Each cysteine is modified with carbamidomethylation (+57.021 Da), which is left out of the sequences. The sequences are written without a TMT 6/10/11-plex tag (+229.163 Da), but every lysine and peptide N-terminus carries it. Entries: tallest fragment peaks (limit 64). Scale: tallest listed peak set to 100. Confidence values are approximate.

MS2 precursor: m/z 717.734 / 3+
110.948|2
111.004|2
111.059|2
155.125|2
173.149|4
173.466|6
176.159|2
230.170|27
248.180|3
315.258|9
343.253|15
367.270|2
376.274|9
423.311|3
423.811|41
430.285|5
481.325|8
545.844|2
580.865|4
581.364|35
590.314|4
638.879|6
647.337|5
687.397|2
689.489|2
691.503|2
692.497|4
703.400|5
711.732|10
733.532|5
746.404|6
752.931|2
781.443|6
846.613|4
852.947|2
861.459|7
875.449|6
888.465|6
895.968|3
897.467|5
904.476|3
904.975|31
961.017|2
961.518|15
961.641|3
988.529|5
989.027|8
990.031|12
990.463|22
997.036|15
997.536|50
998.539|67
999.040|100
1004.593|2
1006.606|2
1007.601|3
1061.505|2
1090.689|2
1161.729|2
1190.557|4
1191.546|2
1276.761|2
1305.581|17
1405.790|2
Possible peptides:
1. ISCGVEDAEDLKK: high, 99%
Explained intensity: 45%
Bonds covered: 12 of 12
Source protein: cystathionine gamma-lyase (CTHT_0061090, G0SF78)
Position in protein: 380-392
Organism: Chaetomium thermophilum
Neutral mass: 2150.180 Da
Ion assignments:
- intact tag, 230.170
- a1, 315.258
- b1, 343.253
- y2²⁺, 367.270
- y1, 376.274
- y3²⁺, 423.811
- b2, 430.285
- y4²⁺, 481.325
- y5²⁺, 545.844
- y6²⁺, 581.364
- b3, 590.314
- y7²⁺, 638.879
- b4, 647.337
- y8²⁺, 703.400
- p-H2O³⁺, 711.732
- y2, 733.532
- b5, 746.404
- y9²⁺, 752.931
- y10²⁺, 781.443
- y3, 846.613
- y11-NH3²⁺, 852.947
- y11²⁺, 861.459
- b6, 875.449
- b12²⁺, 888.465
- y12-H2O²⁺, 895.968
- y12²⁺, 904.975
- y4, 961.641
- b8, 1061.505
- y5, 1090.689
- y6, 1161.729
- b9, 1190.557
- b10, 1305.581
- y8, 1405.790

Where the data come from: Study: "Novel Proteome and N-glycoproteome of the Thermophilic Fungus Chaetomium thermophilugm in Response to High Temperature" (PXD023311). The analysed material came from Thermochaetoides thermophila. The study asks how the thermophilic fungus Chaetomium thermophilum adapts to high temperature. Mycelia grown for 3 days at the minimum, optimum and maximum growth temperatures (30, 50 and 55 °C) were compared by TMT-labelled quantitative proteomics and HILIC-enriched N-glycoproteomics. Experimental condition: strain: CGMCC 3.17990; material: mycelium; medium: CCM medium; time: 3 days growth; temperature: 30, 50 and 55 °C mixed in one TMT set; fraction: 10. The proteins were cleaved with trypsin. Tandem mass spectra were obtained on Q Exactive Plus by means of HCD fragmentation.